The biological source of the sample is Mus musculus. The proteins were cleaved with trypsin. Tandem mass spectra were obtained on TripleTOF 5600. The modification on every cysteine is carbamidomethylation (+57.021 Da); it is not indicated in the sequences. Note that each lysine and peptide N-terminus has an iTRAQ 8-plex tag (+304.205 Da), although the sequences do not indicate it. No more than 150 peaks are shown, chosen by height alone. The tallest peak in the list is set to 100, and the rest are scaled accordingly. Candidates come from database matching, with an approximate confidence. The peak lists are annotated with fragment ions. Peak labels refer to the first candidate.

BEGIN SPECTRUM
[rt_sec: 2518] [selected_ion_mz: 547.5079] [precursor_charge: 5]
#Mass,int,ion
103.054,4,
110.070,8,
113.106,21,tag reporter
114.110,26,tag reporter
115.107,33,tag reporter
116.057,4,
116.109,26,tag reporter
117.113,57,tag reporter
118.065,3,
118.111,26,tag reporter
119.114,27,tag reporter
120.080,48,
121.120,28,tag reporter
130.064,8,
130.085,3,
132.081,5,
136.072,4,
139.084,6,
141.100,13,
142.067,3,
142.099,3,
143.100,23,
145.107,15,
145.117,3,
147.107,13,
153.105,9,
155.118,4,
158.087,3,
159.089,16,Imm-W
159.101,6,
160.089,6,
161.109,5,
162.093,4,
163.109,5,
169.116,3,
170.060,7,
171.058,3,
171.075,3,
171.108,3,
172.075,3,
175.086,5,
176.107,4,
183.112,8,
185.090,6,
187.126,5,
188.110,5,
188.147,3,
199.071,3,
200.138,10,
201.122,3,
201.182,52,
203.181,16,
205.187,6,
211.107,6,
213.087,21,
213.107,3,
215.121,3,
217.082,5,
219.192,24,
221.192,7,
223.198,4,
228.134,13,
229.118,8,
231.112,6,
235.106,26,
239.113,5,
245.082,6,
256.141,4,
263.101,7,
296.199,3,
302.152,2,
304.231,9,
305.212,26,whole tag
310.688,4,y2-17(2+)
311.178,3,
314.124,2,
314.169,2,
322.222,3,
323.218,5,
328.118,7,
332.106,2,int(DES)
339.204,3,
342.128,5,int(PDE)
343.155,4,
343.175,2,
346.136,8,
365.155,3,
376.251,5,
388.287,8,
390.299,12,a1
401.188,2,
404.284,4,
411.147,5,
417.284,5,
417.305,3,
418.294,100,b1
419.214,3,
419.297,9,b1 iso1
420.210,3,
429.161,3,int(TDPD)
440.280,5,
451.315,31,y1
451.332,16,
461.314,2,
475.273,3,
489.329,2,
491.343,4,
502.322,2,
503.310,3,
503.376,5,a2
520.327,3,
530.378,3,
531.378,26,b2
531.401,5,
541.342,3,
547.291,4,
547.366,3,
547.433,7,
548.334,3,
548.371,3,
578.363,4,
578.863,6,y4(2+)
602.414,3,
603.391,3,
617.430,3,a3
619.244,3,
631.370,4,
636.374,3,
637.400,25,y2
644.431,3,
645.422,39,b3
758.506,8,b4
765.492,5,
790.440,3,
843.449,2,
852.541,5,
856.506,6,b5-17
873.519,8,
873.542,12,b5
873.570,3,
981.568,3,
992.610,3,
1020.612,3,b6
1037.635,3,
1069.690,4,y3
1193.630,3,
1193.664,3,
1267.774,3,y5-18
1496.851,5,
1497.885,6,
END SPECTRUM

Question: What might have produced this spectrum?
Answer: LINIDFTDPDESKWK
P(correct): 99%
Next best: none found

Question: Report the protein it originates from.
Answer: Prolyl endopeptidase (Prep, Q9QUR6), residues 313 to 327.